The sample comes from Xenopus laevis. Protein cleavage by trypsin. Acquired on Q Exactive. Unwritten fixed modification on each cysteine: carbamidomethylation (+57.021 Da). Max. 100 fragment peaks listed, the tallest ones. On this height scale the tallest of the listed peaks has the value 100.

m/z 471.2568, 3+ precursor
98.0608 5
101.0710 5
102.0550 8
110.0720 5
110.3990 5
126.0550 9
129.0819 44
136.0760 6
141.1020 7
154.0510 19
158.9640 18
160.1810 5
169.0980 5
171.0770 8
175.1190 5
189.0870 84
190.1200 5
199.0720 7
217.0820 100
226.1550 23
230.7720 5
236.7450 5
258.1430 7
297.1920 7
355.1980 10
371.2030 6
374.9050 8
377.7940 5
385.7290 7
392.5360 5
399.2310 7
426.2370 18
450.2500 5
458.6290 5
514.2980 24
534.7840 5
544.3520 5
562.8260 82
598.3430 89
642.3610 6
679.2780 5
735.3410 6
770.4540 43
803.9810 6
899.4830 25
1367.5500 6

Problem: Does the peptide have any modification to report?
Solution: Negative.

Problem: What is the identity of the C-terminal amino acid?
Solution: Lysine (K)

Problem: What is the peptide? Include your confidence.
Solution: SEAPKEPEQLRK
Match probability: 99%

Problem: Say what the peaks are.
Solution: 101.07 [immonium Q] | 102.06 [immonium E] | 141.10 [int AP-CO] | 169.10 [int AP] | 189.09 [a2] | 199.07 [b2-H2O] | 217.08 [b2] | 226.16 [int PK] | 258.14 [int KE] | 297.19 [int APK] | 355.20 [int PKE] | 385.73 [y6²⁺] | 399.23 [y10³⁺] | 426.24 [int EAPK] | 450.25 [y7²⁺] | 514.30 [y8²⁺] | 544.35 [y4] | 562.83 [y9²⁺] | 598.34 [y10²⁺] | 770.45 [y6]